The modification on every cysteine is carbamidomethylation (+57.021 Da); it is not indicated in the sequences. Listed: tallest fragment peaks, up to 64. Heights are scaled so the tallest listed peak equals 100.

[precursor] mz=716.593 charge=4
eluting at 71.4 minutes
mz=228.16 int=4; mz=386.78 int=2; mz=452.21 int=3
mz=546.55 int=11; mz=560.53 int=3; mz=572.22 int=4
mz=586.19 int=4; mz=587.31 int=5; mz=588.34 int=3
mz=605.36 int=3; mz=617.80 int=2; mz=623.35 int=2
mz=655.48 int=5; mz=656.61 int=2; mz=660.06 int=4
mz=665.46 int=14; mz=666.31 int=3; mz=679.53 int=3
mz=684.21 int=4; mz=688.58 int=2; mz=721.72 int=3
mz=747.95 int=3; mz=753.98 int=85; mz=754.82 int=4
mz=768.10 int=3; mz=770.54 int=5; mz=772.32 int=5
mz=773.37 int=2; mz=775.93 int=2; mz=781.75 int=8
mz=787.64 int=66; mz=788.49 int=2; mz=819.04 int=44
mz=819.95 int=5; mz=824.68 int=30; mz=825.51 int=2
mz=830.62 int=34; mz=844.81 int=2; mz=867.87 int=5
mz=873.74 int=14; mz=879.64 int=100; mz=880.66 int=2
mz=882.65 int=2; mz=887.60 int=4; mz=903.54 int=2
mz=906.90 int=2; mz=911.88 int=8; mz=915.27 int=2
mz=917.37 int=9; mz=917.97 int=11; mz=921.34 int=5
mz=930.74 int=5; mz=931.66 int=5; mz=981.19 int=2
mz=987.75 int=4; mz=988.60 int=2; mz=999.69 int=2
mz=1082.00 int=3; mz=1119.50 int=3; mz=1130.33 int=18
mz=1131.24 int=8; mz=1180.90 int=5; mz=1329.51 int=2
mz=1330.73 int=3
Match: INFQ[+0.9840]TPGMLSHPPIPITDMAEHMER
Conf.: about even
Other candidates: IN[+0.9840]FQTPGMLSHPPIPITDMAEHMER - less likely
Peak annotations for the first candidate:
572.22  y4
772.32  y6
452.21  y7^2
1119.50  y9
1329.51  y11
665.46  y11^2
770.54  y13^2
819.04  y14^2
546.55  y14^3
887.60  y15^2
987.75  y17^2
1130.33  y20^2
753.98  y20^3
787.64  y21^3
830.62  y22^3
879.64  y23^3
917.37  y24^3
228.16  b2
605.36  b5
768.10  b14^2
981.19  b18^2
824.68  y22-18^3
587.31  b5-18
773.37  y6 iso1

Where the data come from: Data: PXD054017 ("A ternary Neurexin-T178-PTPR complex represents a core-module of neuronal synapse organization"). Organisms in this study: Mus musculus and Rattus norvegicus. Sample details: material: brain membrane fraction; treatment: affinity purification with anti-PTPRS; method: Orbitrap Elite, CID top10. The protease used was trypsin. MS2 fragmentation method: CID. Fragment tolerance: 0.5 m/z.